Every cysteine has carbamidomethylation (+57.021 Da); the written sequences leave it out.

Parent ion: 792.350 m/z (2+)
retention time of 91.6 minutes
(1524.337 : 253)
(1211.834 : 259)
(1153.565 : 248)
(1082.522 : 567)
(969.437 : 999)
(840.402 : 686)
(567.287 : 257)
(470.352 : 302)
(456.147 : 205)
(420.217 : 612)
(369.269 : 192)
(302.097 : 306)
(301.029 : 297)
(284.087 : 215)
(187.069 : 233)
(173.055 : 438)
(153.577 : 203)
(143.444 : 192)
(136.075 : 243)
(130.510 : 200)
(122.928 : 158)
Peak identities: 420.22 [y4] | 567.29 [y5] | 840.40 [y7] | 969.44 [y8] | 1082.52 [y9] | 1153.57 [y10] | 173.06 [b2] | 302.10 [b3] | 284.09 [b3-H2O] | 187.07 [int GE]
Peptide candidates:
1. DGEEALECLFSTGR (firm, 99%)
Modified residues: only the fixed ones | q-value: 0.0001 | Source protein: Response regulator receiver protein (NITMOv2_2679, A0A0K2GDQ9) | Position in protein: 38-51 | Taxon: Nitrospira moscoviensis | Measured neutral mass: 1582.685 Da

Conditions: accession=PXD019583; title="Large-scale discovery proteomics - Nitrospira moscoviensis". organism=Nitrospira moscoviensis. Experimental condition: run type: fraction series; strain: M-1; genome: NZ_CP011801.1; material: cells; medium: NOB mineral salts medium with nitrite; setting: membrane bioreactor, steady state; extract: soluble protein fraction, high pH reversed-phase fractionated; fraction: high pH fraction 4. Enzyme: trypsin. Analysis was carried out on Q Exactive.